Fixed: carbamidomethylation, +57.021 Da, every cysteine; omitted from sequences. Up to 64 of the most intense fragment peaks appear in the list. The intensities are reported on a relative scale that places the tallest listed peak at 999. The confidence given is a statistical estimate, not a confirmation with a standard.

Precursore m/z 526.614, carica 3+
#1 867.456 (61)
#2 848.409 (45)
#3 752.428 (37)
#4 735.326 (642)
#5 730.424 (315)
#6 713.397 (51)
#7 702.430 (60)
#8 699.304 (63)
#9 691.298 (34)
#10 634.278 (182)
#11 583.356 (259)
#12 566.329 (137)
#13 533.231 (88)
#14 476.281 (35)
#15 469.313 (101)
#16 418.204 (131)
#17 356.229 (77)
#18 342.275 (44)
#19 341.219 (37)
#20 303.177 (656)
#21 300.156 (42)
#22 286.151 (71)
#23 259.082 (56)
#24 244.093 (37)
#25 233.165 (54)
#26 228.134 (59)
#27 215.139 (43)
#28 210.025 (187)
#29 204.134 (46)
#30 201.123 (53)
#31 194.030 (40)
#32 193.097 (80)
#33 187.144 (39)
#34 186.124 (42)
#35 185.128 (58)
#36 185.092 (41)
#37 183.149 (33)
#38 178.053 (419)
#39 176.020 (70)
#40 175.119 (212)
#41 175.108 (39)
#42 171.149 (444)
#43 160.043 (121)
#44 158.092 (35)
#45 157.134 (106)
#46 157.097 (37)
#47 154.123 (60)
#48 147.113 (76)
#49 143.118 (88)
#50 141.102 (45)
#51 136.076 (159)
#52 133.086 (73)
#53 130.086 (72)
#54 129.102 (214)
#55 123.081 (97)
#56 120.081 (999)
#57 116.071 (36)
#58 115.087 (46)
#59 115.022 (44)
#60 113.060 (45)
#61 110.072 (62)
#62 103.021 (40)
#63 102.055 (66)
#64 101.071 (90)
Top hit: KGVAINFITTDDQR
Certainty: 99%
Could also be: none
Calculated monoisotopic mass: 1576.8209 Da
Share of listed intensity explained: 62%
Backbone bonds with an ion: 11 of 13
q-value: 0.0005
Order not shown by the fragments: K1-G2, V3-A4
Peak assignments: {"175.119": "y1", "303.177": "y2", "418.204": "y3", "533.231": "y4", "634.278": "y5", "735.326": "y6", "848.409": "y7", "186.124": "b2", "356.229": "b4", "469.313": "b5", "583.356": "b6", "730.424": "b7", "158.092": "y1-NH3", "286.151": "y2-NH3", "566.329": "b6-NH3", "713.397": "b7-NH3", "702.430": "a7", "129.102": "int. GV-CO", "157.097": "int. GV", "157.134": "int. AI-CO", "185.128": "int. AI", "187.144": "int. IT-CO", "215.139": "int. IT", "228.134": "int. IN", "244.093": "int. DQ", "341.219": "int. GVAI", "101.071": "imm. Q", "120.081": "imm. F"}

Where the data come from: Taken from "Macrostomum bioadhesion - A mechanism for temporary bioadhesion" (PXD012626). The biological material was derived from Macrostomum lignano. The sample was digested using trypsin. The instrument was Q Exactive, and the fragmentation method was HCD.